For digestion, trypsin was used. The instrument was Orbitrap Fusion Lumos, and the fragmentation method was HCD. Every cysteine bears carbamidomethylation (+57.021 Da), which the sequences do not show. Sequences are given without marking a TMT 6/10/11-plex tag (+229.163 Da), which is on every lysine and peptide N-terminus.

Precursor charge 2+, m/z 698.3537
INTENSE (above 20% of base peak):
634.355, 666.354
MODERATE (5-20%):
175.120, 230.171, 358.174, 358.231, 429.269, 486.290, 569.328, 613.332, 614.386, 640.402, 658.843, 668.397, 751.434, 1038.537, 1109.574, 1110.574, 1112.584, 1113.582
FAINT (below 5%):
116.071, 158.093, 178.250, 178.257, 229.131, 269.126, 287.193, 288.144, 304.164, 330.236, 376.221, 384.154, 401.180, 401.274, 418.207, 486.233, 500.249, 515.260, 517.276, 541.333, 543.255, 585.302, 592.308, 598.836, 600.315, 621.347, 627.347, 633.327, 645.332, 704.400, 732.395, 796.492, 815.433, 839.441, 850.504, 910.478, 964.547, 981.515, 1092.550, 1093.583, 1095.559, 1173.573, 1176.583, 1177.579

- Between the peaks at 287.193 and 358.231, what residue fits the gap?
  The step is 71.038; alanine (A) has residue mass 71.037 and matches it.

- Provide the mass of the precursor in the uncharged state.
  1394.693 Da, the result of (m/z minus 1.00728) times 2.

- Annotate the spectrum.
  158.093 y1-NH3
175.120 y1
230.171 intact tag
287.193 b1
304.164 y2
330.236 a2
358.231 b2
401.180 y3-NH3
401.274 a3
418.207 y3
429.269 b3
486.290 b4
500.249 y4-NH3
517.276 y4
569.328 b5-CH4SO
600.315 y5-CH4SO
633.327 b5
666.354 prec-CH4SO^2
668.397 b6-CH4SO
704.400 a6
732.395 b6
815.433 b7-CH4SO
1092.550 b9

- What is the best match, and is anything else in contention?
  GAAGM[Oxidation]VM[Oxidation]VNER
Reliability: 0.99
Other candidates: none

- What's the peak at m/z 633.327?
  m/z 633.327 is assigned as b5, that is, the first 5 residues (GAAGM), charge 1+.

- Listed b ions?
  b1, b2, b3, b4, b5, b6 and b9.

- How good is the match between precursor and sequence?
  Compared with the calculated m/z (698.3497), the error amounts to +5.7 ppm.

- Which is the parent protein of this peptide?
  Uroporphyrinogen decarboxylase (URO-D) domain-containing protein (Dhaf_2932, B8FYN2), residues 161 to 171.